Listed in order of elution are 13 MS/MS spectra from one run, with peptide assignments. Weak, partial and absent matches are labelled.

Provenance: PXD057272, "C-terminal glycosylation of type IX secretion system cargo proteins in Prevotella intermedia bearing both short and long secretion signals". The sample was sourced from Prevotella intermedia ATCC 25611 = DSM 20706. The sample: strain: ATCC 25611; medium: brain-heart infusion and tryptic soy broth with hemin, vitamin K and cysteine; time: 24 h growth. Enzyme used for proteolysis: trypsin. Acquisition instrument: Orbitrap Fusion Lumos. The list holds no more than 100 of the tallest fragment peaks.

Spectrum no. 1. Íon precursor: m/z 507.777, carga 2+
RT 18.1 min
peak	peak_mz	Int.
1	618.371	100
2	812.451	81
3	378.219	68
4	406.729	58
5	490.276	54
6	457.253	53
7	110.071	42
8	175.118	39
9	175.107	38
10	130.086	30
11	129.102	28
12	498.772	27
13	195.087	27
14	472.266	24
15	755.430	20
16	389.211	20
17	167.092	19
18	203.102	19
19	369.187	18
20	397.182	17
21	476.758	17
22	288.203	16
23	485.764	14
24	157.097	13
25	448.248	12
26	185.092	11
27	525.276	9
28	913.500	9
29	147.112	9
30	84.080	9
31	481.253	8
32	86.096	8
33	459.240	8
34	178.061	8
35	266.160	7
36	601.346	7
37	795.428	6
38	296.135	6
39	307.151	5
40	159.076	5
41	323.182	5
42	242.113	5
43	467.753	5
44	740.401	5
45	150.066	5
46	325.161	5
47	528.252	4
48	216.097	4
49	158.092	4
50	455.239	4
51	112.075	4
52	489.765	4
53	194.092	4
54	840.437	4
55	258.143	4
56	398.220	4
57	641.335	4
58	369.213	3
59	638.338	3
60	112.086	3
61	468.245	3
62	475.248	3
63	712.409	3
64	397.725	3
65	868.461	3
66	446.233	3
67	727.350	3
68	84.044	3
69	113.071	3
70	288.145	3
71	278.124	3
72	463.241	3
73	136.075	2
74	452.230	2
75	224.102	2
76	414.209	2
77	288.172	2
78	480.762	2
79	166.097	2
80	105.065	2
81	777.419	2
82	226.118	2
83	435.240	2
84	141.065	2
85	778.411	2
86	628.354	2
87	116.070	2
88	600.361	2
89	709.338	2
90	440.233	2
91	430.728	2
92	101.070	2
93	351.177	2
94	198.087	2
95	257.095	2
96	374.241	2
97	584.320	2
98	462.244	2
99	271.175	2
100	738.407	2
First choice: unassigned

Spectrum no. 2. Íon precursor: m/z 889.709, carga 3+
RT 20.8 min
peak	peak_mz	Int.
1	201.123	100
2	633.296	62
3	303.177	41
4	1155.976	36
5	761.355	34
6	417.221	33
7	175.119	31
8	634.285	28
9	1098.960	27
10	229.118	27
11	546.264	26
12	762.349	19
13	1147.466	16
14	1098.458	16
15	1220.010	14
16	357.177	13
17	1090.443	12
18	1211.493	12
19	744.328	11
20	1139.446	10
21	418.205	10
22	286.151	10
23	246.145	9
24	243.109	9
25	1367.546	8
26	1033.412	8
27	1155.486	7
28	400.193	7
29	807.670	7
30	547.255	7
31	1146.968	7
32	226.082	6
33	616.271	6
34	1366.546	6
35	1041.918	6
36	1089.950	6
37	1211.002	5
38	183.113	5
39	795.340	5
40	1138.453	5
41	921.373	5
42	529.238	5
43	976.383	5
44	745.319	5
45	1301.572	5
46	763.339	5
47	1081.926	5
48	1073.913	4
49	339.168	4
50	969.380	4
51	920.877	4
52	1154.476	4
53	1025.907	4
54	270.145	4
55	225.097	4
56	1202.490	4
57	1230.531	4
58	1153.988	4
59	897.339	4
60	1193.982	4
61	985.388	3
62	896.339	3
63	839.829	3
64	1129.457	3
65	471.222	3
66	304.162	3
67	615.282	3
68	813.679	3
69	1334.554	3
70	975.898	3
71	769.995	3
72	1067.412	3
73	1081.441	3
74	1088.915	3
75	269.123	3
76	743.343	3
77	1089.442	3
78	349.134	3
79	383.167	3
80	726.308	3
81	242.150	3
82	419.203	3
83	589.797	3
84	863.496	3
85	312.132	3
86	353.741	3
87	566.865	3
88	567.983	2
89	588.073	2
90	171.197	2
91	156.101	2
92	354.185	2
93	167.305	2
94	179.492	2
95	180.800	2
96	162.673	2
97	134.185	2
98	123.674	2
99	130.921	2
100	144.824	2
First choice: not identified

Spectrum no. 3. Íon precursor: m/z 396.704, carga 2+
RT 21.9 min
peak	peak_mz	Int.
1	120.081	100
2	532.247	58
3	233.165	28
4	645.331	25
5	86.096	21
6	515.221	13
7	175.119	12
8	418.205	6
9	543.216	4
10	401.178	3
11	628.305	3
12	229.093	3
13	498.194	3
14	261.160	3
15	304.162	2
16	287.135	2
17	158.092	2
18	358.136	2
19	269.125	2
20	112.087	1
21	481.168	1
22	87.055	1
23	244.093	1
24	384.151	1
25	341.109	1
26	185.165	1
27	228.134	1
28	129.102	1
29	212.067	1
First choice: no confident match

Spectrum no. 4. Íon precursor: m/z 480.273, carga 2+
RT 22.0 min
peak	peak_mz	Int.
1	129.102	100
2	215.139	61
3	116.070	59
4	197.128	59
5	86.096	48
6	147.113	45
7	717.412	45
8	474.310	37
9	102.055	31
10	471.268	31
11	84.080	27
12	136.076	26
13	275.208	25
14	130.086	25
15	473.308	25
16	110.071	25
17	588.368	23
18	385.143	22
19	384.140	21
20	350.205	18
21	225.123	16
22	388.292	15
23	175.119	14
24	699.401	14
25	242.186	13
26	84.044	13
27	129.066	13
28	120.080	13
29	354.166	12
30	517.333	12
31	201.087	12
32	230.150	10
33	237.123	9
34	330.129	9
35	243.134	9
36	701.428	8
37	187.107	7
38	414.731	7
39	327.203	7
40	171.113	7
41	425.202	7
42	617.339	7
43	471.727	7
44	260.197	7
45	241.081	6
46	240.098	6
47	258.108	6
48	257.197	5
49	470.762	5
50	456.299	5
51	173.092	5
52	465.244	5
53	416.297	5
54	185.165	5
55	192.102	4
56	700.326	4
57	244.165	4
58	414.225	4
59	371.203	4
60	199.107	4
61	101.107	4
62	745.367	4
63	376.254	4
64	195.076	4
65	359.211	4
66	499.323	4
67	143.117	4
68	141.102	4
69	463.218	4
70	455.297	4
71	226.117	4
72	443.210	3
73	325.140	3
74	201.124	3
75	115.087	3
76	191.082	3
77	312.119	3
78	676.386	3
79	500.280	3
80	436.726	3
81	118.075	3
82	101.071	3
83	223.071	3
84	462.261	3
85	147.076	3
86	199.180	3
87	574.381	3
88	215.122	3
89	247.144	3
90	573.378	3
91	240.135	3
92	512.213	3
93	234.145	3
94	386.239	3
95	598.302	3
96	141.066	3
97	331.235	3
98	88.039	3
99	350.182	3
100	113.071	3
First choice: EIEAELKK
Est. probability: 95%
Cleavages seen: 6 of 7
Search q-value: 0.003
Matched peaks: imm. E-H2O (84.044), imm. K-NH3 (84.080), imm. L/I (86.096), imm. K (101.107), a1 (102.055), y1-H2O (129.102), y1-NH3 (130.086), y1 (147.113), a2 (215.139), b2-H2O (225.123), b2 (243.134), y2-H2O (257.197), y2 (275.208), int(EAE-H2O) (312.119), int(EAE) (330.129), y6-H2O++ (350.205), b3-H2O (354.166), y6++ (359.211), y3 (388.292), b4-H2O (425.202), b4 (443.210), prec-H2O++ (471.268), y4-H2O (499.323), y4 (517.333), y5 (588.368), y6-H2O (699.401), y6 (717.412)

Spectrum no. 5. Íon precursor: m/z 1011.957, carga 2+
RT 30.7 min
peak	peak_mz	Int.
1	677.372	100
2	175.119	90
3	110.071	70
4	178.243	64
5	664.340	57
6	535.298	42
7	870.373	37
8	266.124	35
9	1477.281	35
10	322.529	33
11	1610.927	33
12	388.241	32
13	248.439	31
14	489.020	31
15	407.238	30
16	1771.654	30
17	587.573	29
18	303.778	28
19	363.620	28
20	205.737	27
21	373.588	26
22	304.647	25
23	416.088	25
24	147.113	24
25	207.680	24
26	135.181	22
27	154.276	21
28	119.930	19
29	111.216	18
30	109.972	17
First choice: no reliable match

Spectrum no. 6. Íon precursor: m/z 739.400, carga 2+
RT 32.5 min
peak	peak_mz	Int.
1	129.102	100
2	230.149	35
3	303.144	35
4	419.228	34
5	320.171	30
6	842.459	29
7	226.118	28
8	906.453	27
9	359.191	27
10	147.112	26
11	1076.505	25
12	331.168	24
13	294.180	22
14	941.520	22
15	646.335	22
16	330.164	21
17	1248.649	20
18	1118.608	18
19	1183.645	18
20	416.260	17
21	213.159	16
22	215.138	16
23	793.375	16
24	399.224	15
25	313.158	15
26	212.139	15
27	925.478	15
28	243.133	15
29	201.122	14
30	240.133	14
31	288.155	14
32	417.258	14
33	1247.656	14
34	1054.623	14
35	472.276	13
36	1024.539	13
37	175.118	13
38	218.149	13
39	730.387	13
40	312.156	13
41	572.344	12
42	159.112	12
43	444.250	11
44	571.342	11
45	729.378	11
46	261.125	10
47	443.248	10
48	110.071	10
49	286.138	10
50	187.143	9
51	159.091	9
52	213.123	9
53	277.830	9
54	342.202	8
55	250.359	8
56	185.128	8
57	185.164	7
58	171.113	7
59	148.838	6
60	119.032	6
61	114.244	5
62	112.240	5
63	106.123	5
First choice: unidentified
Seems to contain ions of: TKELVIM[Oxidation]VDDVAK, 2+, precursor 738.90. Ions: y1 (147.112), y2 (218.149), b2 (230.149), b3 (359.191), b4 (472.276), b5 (571.342), y7 (793.375), y10 (1118.608), y11 (1247.656)

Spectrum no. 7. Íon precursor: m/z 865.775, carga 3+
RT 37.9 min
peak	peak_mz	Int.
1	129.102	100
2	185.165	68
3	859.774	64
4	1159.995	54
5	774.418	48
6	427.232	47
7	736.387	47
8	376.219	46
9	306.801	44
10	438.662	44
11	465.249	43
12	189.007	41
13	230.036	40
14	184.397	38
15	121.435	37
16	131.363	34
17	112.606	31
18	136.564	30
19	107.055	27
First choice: unassigned

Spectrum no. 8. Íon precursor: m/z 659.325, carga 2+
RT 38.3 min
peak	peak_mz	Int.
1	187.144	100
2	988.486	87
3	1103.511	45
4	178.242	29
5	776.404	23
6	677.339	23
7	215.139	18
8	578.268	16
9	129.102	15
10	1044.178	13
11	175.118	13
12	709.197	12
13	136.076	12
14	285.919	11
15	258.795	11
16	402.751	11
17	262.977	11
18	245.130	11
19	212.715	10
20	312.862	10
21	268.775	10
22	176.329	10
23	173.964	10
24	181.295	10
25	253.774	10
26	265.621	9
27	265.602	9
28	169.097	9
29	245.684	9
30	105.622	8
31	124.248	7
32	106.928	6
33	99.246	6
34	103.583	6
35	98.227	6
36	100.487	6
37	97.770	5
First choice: not identified

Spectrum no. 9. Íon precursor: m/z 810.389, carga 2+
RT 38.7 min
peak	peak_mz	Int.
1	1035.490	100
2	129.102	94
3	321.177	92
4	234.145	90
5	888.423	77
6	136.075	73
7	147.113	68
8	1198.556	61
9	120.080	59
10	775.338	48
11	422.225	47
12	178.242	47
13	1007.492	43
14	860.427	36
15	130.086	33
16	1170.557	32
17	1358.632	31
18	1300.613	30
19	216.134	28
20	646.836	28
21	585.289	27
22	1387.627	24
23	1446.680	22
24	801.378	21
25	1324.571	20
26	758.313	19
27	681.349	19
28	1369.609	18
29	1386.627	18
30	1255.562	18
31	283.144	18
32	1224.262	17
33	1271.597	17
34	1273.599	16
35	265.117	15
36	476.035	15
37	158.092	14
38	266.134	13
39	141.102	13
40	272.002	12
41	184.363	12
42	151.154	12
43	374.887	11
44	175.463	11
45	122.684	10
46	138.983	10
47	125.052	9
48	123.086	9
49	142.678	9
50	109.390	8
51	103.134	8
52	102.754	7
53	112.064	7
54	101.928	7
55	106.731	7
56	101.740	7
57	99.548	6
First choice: no reliable match

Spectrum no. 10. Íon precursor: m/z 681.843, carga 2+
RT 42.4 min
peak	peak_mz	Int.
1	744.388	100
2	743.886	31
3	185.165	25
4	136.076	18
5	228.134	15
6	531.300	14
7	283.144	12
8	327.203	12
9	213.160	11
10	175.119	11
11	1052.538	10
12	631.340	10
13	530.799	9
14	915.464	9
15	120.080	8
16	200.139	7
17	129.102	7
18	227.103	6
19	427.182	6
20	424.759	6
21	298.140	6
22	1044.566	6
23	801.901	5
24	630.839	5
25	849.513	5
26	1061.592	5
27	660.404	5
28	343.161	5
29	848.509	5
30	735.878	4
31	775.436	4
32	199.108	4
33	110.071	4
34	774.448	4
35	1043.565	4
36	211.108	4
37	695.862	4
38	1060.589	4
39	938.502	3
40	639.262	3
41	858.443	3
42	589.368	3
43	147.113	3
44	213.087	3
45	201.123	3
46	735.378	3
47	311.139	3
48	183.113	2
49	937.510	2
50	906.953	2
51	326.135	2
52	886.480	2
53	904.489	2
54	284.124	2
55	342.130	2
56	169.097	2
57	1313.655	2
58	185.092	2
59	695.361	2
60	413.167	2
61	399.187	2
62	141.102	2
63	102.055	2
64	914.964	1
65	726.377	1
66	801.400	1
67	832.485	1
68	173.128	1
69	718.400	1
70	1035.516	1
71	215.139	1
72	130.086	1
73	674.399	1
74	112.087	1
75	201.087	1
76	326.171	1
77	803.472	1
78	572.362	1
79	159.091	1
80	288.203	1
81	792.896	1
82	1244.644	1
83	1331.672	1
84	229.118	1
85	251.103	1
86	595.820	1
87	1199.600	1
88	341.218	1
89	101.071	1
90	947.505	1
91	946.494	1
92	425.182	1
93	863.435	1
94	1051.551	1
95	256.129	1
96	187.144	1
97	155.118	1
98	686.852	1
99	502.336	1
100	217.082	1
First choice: no reliable match

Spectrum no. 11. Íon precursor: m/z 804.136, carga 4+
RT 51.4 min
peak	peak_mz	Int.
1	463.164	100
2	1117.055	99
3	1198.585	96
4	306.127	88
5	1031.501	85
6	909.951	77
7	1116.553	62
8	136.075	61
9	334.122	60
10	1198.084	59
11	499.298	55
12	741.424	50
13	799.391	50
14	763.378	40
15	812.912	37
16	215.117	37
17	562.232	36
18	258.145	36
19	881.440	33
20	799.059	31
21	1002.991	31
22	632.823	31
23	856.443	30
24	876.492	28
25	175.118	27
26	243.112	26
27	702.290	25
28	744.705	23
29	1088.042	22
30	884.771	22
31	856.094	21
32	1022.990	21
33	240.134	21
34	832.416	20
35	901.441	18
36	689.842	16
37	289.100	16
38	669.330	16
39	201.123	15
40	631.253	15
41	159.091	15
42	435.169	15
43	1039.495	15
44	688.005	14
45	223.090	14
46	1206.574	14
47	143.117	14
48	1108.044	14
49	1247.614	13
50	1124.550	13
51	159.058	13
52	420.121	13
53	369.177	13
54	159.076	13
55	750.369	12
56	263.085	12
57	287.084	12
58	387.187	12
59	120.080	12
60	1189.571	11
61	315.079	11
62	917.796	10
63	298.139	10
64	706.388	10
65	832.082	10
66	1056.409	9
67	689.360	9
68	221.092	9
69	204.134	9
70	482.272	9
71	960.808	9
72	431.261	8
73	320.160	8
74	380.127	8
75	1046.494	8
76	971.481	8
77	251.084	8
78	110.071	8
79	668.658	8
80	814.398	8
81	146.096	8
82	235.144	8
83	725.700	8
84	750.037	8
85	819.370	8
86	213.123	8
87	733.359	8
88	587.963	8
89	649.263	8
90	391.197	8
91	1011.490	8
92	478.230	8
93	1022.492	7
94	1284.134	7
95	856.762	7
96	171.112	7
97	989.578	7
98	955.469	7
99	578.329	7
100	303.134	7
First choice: no reliable match

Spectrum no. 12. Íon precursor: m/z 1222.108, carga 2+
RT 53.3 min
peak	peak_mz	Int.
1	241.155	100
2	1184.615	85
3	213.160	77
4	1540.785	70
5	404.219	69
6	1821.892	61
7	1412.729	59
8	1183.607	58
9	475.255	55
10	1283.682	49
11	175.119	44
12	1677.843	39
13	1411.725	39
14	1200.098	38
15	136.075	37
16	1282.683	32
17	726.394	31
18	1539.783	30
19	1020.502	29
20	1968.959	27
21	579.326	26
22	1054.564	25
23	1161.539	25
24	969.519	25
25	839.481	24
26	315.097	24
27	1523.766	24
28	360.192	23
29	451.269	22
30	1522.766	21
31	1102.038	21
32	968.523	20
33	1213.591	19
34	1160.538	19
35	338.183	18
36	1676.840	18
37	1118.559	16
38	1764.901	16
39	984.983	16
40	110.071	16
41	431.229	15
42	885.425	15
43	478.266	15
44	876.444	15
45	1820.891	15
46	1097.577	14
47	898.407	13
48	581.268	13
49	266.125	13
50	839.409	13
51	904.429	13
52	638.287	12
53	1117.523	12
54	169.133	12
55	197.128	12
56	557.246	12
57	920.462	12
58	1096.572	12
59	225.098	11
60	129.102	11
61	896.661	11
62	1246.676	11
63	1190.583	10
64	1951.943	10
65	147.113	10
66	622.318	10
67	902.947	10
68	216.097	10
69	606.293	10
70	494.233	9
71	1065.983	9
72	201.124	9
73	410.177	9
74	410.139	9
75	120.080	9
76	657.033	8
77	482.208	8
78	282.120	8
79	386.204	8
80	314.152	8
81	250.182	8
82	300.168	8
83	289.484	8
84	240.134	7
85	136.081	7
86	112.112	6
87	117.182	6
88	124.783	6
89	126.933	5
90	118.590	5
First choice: unidentified

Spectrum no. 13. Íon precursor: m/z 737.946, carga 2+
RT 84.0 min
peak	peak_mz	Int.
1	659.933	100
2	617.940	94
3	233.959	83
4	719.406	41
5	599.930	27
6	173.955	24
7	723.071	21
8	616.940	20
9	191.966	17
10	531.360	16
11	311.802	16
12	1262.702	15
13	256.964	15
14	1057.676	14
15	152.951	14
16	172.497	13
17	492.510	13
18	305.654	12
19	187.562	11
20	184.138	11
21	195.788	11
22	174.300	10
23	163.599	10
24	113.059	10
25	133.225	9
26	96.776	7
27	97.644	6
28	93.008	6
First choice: unassigned